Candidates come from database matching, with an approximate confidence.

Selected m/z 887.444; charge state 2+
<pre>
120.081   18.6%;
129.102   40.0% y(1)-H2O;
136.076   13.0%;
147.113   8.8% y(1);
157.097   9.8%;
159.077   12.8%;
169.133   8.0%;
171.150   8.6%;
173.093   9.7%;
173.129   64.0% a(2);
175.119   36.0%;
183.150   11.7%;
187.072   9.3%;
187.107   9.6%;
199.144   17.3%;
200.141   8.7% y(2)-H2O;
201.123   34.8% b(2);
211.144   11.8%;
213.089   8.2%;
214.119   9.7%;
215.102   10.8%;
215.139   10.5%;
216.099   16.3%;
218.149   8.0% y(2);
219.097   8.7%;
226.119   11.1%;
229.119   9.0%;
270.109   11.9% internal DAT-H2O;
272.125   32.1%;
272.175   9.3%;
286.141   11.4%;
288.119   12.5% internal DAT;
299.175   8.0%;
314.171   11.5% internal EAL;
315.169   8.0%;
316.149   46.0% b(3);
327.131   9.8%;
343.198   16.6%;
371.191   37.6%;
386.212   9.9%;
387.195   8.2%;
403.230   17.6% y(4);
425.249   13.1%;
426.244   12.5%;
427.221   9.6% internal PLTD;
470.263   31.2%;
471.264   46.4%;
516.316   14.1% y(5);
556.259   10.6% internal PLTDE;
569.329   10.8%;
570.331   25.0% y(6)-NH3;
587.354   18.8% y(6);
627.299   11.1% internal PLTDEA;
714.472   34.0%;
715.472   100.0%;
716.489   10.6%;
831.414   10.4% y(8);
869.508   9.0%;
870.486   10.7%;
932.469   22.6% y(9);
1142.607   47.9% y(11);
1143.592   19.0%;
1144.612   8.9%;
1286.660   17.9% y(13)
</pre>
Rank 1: SIDATGSPLTDEALNAAK (very high)
Chemical formula: C74H124N20O30; Theoretical neutral mass: 1772.8792 Da; Cleavages seen: 11 of 17; Termini: one end was not made by the enzyme

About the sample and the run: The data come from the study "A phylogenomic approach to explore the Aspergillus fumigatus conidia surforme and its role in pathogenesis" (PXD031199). Sample conditions: material: conidial surface peptides (trypsin shaving); medium: potato dextrose agar. Digestion enzyme: trypsin. Mass spectrometer: Q Exactive HF.